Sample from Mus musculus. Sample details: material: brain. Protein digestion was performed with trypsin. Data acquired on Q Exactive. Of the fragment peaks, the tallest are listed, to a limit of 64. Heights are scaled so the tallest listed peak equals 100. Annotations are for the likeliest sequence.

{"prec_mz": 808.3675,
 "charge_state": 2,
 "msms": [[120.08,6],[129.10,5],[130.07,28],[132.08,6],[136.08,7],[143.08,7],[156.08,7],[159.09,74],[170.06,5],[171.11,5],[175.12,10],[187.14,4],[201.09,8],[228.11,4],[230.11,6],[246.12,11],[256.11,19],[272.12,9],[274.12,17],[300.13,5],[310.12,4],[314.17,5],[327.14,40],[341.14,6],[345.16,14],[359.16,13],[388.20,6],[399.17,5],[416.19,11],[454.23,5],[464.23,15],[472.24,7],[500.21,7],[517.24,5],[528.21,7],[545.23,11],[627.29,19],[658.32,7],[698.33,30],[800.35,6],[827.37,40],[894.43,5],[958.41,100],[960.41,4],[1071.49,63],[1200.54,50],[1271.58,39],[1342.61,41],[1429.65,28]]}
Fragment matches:
  175.12 y1 +R
  464.23 y4 +SMA
  627.29 y5 +Y
  698.33 y6 +A
  827.37 y7 +E
  958.41 y8 +M
  1071.49 y9 +I
  1200.54 y10 +E
  1271.58 y11 +A
  1342.61 y12 +A
  1429.65 y13 +S
  274.12 b2 +WS
  345.16 b3 +A
  416.19 b4 +A
  545.23 b5 +E
  658.32 b6 +I
  256.11 b2-H2O
  327.14 b3-H2O
  246.12 a2
  388.20 a4
  517.24 a5
  143.08 internal AA
  201.09 internal AE
  230.11 internal SAA
  272.12 internal AAE
  314.17 internal AEI
  359.16 internal SAAE
  136.08 imm(Y)
  159.09 imm(W)
Peptide call: WSAAEIMEAYSMAR (prob. 99%)
Calculated monoisotopic mass: 1614.7170 Da | Intensity explained: 84% | Bonds covered: 11 of 13 | From protein: Voltage-gated potassium channel subunit beta-3 (Kcnab3, P97382) | Measured neutral mass: 1614.720 Da | Order not fixed by the main ion series: S11-A13